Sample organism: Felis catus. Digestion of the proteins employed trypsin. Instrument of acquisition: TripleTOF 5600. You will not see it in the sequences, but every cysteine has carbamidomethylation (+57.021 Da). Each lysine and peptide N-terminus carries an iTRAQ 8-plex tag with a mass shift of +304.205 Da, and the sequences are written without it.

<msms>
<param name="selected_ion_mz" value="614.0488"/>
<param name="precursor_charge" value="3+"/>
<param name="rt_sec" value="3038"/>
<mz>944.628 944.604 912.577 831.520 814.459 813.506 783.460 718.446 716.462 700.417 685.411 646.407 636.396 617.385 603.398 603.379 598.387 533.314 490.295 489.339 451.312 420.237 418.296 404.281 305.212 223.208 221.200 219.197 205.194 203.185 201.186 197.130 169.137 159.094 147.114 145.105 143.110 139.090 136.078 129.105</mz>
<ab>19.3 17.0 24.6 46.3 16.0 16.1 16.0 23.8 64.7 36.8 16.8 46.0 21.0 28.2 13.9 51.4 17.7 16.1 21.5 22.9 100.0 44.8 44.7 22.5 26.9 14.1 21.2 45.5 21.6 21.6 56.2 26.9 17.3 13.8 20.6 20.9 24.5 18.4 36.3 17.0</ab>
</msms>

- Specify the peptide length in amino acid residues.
  Residue count: 12.

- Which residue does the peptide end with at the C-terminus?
  K, that is, lysine.

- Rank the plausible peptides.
  LAGATLLIFANK
Assignment confidence: 99%

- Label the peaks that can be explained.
  305.212 intact tag, 418.296 b1, 451.312 y1, 489.339 b2, 603.379 y8-H2O++, 617.385 b4, 636.396 y3, 700.417 b5-H2O, 718.446 b5, 783.460 y4, 813.506 b6-H2O, 831.520 b6, 944.604 b7
Another precursor seems to contribute: QGLLPVLESFK (3+), giving 598.387 y2, 685.411 y3, 716.462 b4, 814.459 y4, 912.577 b6